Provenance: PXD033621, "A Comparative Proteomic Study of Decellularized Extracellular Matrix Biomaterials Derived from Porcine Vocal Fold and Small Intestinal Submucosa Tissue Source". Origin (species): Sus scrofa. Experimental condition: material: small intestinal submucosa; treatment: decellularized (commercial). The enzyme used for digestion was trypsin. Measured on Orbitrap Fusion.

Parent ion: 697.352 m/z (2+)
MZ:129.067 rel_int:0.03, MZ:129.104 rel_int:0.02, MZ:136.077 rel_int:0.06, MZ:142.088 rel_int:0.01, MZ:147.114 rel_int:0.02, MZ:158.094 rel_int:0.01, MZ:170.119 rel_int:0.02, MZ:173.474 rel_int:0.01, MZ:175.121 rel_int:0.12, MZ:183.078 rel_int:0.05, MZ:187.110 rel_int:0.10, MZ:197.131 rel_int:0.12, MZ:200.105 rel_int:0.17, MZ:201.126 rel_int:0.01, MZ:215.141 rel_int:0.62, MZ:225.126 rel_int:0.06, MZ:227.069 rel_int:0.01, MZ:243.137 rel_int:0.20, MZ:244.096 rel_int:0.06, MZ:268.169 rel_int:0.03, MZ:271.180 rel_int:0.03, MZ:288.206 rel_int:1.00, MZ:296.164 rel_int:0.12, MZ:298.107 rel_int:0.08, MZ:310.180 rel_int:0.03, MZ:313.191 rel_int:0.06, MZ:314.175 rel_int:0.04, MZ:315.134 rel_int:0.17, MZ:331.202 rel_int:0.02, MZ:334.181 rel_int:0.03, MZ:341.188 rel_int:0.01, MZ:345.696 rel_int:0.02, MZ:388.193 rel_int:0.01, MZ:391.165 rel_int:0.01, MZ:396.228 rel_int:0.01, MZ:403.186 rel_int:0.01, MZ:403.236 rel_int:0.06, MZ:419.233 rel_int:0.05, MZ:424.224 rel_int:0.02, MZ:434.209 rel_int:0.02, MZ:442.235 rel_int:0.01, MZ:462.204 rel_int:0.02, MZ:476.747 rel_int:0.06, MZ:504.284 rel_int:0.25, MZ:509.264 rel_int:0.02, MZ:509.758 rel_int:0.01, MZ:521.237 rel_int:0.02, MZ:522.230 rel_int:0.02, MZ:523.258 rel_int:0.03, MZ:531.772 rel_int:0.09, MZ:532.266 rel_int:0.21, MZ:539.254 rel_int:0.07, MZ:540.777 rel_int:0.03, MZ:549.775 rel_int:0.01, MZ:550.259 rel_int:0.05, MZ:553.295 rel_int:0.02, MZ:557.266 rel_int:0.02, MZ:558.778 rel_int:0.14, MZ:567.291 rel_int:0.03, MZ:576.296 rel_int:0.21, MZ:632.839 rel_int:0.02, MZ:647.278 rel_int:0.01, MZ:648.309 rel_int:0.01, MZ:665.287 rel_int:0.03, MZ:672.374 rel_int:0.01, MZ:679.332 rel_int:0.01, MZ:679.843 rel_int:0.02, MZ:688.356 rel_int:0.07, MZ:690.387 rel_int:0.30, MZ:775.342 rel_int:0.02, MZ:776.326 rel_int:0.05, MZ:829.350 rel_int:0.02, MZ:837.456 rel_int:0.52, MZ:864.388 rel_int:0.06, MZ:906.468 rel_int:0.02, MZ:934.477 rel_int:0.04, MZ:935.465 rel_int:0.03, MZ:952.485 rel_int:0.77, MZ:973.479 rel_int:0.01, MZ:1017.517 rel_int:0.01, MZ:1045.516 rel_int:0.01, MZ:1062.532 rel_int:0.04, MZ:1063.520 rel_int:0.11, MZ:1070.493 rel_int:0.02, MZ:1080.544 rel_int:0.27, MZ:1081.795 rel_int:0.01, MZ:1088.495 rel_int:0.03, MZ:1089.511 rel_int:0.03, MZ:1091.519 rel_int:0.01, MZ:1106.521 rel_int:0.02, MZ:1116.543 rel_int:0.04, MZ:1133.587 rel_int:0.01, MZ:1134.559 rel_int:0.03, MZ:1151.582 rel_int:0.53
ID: EIAQDFK[+58.0055]TDLR
Confidence: likely
Could also be: none found
Observed mass: 1392.689 Da
Assignments:
y2 288.206
y7 952.485
a2 215.141
y9 1151.582
y6 837.456
y5 690.387
y8 1080.544
y4 504.284
y9²⁺ 576.296
y8-NH3²⁺ 532.266
b2 243.137
internal AQD 315.134
internal AQ 200.105
y1 175.121
b3-H2O 296.164
y8-NH3 1063.520
y8-H2O²⁺ 531.772
b5-H2O 539.254
parent-H2O²⁺ 688.356
y3 403.236
b2-H2O 225.126
y7²⁺ 476.747
internal QD 244.096
internal IAQ 313.191
internal DFK[+58.0055]T 550.259
y6²⁺ 419.233
y7-H2O 934.477
y8-H2O 1062.532
b3 314.175
internal FK[+58.0055] 334.181
b9-H2O 1088.495
y7-NH3 935.465
y9-NH3 1134.559
y2-NH3 271.180
y9-H2O²⁺ 567.291
y8²⁺ 540.777
b4-H2O 424.224
b9 1106.521
internal AQDF 462.204
y10²⁺ 632.839
y5²⁺ 345.696
b5 557.266
y1-NH3 158.094
internal K[+58.0055]TD 403.186
b4 442.235
b8-H2O 973.479
y5-H2O 672.374
internal QDF 391.165